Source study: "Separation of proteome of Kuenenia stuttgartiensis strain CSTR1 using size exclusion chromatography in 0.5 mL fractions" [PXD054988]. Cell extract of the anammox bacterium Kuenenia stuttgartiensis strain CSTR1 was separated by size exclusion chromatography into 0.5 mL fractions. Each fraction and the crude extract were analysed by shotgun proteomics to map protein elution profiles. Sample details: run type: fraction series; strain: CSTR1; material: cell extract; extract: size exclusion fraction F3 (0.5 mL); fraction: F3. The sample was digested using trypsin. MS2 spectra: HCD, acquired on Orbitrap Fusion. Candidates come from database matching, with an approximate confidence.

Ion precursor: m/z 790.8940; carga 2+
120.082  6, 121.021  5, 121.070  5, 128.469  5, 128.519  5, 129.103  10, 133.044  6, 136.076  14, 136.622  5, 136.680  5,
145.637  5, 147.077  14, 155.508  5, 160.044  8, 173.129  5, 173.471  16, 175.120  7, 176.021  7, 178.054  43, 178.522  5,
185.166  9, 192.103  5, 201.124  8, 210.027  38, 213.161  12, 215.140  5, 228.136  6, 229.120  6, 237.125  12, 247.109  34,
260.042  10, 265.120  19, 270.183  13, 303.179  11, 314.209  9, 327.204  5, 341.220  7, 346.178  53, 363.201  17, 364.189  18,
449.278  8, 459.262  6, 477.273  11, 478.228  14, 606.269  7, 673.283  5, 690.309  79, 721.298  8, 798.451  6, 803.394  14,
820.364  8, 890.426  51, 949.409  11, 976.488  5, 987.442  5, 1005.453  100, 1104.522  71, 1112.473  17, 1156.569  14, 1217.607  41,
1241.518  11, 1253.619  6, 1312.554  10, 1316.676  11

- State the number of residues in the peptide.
  14 residues in total.

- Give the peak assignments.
  y1 +R (175.120), y3 +TS (363.201), y4 +D (478.228), y6 +PD (690.309), y7 +L (803.394), y8 +S (890.426), y9 +D (1005.453), y10 +V (1104.522), y11 +L (1217.607), y12 +V (1316.676), b2 +YT (265.120), b3 +V (364.189), b4 +L (477.273), y6-NH3 (673.283), y9-H2O (987.442), b2-H2O (247.109), b3-H2O (346.178), b4-H2O (459.262), a2 (237.125), a4 (449.278), internal TV-CO (173.129), internal VL-CO (185.166), internal TV (201.124), internal VL (213.161), internal TVL (314.209), imm Y (136.076)

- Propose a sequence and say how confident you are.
  - YTVLVDSLPDDTSR | 99%

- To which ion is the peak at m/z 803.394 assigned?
  m/z: 803.394 | Ion: y7 | Description: the last 7 residues (LPDDTSR), charge 1+

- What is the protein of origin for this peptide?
  CBS domain-containing protein (kuste3937, Q1Q3V8, Kuenenia stuttgartiensis), residues 229 to 242 (shared; other genes: 1).

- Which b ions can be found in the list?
  b2, b3 and b4.

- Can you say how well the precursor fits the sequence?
  The expected m/z is 790.8938, making the error +0.3 ppm.